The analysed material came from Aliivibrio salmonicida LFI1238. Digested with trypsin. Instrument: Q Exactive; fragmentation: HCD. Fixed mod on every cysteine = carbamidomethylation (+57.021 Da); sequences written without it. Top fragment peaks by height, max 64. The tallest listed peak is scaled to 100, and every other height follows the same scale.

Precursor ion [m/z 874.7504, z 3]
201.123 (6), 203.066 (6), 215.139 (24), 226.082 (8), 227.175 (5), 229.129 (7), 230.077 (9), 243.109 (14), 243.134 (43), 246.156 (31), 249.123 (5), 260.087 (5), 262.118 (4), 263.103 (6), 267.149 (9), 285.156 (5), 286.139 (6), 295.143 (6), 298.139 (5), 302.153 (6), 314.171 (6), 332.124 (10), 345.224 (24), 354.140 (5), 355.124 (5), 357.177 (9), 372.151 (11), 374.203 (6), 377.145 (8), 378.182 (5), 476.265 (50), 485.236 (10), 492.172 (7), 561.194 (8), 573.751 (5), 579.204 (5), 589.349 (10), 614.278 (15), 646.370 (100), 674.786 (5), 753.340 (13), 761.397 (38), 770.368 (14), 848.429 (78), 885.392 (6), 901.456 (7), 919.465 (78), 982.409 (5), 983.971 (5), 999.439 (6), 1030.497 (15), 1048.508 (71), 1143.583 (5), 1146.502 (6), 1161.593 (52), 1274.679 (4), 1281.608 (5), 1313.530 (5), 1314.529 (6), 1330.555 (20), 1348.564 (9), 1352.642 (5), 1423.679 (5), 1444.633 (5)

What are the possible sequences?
{"IENQEGVDNFDSILEASDGIMVAR": 0.99}

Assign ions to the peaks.
201.123 internal-SI | 203.066 internal-DS | 215.139 a2 | 227.175 internal-IL | 229.129 y2-NH3 | 230.077 internal-DN | 243.109 internal-NQ | 243.134 b2 | 246.156 y2 | 260.087 internal-SDG | 262.118 internal-NF | 263.103 internal-FD | 286.139 internal-EGV | 302.153 internal-GIM | 314.171 internal-LEA | 345.224 y3 | 354.140 internal-ENQ-H2O | 357.177 b3 | 372.151 internal-ENQ | 377.145 internal-DNF | 476.265 y4 | 485.236 b4 | 492.172 internal-DNFD | 589.349 y5 | 614.278 b5 | 646.370 y6 | 753.340 b7-NH3 | 761.397 y7 | 770.368 b7 | 848.429 y8 | 885.392 b8 | 901.456 y9-H2O | 919.465 y9 | 982.409 b9-NH3 | 999.439 b9 | 1030.497 y10-H2O | 1048.508 y10 | 1143.583 y11-H2O | 1146.502 b10 | 1161.593 y11 | 1274.679 y12 | 1330.555 b12-H2O | 1348.564 b12 | 1444.633 b13-NH3

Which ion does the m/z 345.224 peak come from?
The peak at m/z 345.224 belongs to y3, i.e. the last 3 residues (VAR), charge 1+.